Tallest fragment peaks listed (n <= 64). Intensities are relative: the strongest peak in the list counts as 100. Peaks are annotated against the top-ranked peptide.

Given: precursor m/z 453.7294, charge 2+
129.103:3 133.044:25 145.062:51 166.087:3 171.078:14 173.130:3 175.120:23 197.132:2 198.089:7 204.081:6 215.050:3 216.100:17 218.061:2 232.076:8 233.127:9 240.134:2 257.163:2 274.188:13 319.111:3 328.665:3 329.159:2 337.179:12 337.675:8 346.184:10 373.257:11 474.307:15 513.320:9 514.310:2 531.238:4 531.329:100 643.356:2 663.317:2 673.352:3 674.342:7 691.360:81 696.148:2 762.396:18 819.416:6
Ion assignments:
| m/z | ion |
|---|---|
| 175.120 | y(1) |
| 274.188 | y(2) |
| 373.257 | y(3) |
| 474.307 | y(4) |
| 531.329 | y(5) |
| 691.360 | y(6) |
| 346.184 | y(6)^2 |
| 762.396 | y(7) |
| 819.416 | y(8) |
| 145.062 | b(2) |
| 216.100 | b(3) |
| 257.163 | y(2)-NH3 |
| 513.320 | y(5)-H2O |
| 673.352 | y(6)-H2O |
| 674.342 | y(6)-NH3 |
| 337.179 | y(6)-H2O^2 |
| 337.675 | y(6)-NH3^2 |
| 198.089 | b(3)-H2O |
| 204.081 | internal AC[Carbamidomethyl]-CO |
| 218.061 | internal C[Carbamidomethyl]G |
| 232.076 | internal AC[Carbamidomethyl] |
| 319.111 | internal C[Carbamidomethyl]GT |
| 133.044 | imm. C(cam) |
Sequences that fit:
1) SGAC[Carbamidomethyl]GTVVR [confident]
Mods: carbamidomethylation on C4 | Molecular formula: C35H63N13O13S | Monoisotopic mass: 905.4389 Da | Precursor mass error: +5.9 ppm | Matched intensity: 89% | Cleavages seen: 8 of 8 | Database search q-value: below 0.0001 | Measured neutral mass: 905.444 Da

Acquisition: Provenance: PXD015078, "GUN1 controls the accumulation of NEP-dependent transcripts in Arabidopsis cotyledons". The sample is from Arabidopsis thaliana. The sample: strain: Col-0; genotype: wild type; material: seedlings (cotyledons); treatment: lincomycin; time: 6 days after sowing; extract: soluble protein fraction. Proteins were digested with trypsin. Instrument | Q Exactive.